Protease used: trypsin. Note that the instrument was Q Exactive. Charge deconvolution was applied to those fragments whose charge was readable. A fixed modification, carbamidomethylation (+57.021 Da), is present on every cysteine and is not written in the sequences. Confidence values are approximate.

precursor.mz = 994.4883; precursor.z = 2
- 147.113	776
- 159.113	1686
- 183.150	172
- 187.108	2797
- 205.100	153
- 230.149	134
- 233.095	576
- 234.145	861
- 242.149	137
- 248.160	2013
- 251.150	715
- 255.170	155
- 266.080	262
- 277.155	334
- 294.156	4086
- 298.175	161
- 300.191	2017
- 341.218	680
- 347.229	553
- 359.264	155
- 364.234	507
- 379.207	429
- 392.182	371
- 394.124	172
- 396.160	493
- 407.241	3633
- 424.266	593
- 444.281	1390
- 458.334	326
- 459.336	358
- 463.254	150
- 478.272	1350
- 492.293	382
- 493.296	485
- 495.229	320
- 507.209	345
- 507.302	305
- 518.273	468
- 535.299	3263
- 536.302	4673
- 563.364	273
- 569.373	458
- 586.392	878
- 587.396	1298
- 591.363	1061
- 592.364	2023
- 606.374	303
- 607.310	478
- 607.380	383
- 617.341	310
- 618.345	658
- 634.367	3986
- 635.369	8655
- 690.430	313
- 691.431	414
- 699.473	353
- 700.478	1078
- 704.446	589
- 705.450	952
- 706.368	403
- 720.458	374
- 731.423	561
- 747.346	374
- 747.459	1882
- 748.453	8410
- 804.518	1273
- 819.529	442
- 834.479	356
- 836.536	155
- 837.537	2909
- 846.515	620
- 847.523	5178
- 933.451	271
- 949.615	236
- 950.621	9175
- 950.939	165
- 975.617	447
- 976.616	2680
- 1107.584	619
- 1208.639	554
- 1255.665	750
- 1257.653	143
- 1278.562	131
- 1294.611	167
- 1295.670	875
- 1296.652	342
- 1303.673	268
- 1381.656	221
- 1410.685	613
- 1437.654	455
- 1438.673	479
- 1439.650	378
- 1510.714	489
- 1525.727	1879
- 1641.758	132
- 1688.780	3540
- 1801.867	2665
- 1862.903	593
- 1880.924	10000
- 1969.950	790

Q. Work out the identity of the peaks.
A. 147.113 -> y1, 248.160 -> y2, 347.229 -> y3, 478.272 -> y4, 607.310 -> y5, 706.368 -> y6, 834.479 -> y7, 1107.584 -> y9, 1208.639 -> y10, 1295.670 -> y11, 1410.685 -> y12, 1525.727 -> y13, 1688.780 -> y14, 1801.867 -> y15, 187.108 -> b2, 300.191 -> b3, 463.254 -> b4, 1381.656 -> b12, 1510.714 -> b13, 1641.758 -> b14, 230.149 -> y2-H2O, 747.346 -> b13-NH3++, 159.113 -> a2

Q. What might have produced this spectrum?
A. SVLYDDSTICKVEMVTK
Certainty: 99%